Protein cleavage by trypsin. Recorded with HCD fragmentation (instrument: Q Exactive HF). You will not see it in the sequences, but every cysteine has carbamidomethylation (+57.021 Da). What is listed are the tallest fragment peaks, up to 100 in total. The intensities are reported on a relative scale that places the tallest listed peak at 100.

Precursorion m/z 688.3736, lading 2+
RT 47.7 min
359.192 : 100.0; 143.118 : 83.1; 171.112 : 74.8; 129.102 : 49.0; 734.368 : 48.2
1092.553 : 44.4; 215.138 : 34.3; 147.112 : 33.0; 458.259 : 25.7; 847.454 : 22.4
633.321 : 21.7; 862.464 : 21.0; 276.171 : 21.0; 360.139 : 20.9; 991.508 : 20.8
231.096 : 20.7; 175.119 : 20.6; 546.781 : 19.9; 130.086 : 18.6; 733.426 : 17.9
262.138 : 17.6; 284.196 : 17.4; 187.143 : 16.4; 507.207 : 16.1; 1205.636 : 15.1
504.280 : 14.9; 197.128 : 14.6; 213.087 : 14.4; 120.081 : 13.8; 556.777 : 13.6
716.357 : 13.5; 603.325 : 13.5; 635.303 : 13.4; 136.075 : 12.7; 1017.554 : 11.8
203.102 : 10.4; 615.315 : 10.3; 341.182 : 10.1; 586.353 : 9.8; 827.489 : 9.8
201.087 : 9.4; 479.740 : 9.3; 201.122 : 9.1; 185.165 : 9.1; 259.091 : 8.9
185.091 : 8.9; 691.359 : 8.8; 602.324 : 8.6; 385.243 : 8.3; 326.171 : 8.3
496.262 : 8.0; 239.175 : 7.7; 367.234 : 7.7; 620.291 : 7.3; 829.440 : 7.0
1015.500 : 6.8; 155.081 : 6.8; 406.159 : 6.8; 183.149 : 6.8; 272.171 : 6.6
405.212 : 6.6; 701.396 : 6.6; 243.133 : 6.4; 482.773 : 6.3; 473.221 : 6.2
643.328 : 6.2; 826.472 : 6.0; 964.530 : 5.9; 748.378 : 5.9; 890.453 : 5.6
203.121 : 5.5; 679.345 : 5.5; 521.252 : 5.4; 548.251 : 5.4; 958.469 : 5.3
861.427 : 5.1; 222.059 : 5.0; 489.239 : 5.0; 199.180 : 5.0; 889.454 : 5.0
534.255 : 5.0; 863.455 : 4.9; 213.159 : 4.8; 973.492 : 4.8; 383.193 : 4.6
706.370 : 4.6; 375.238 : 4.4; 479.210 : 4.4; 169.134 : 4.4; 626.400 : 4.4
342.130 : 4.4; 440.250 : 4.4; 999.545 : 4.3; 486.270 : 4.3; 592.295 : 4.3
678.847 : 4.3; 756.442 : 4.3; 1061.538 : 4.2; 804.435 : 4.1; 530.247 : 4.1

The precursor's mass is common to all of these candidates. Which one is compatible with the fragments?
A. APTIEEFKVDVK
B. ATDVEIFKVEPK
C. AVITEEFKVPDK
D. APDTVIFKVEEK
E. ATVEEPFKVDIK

The answer is C. Per candidate, the matched b and y ions number 2 for A, 3 for B, 18 for C, 2 for D and 5 for E.

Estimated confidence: very high
Fragment annotation: 147.112 [y1], 262.138 [y2], 359.192 [y3], 458.259 [y4], 586.353 [y5], 733.426 [y6], 862.464 [y7], 991.508 [y8], 496.262 [y8++], 1092.553 [y9], 546.781 [y9++], 1205.636 [y10], 603.325 [y10++], 171.112 [b2], 284.196 [b3], 385.243 [b4], 643.328 [b6], 1017.554 [b9], 129.102 [y1-H2O], 130.086 [y1-NH3], 341.182 [y3-H2O], 440.250 [y4-H2O], 973.492 [y8-H2O], 367.234 [b4-H2O], 999.545 [b9-H2O], 143.118 [a2], 169.134 [int. VP-CO], 185.091 [int. PD-CO], 185.165 [int. VI-CO], 187.143 [int. IT-CO], 197.128 [int. VP], 203.102 [int. TE-CO], 213.087 [int. PD], 213.159 [int. VI], 215.138 [int. IT], 231.096 [int. TE], 259.091 [int. EE], 276.171 [int. FK], 342.130 [int. TEE-H2O], 360.139 [int. TEE], 375.238 [int. FKV], 405.212 [int. EFK], 406.159 [int. EEF], 473.221 [int. ITEE], 504.280 [int. EFKV], 507.207 [int. TEEF], 534.255 [int. EEFK], 120.081 [immonium F]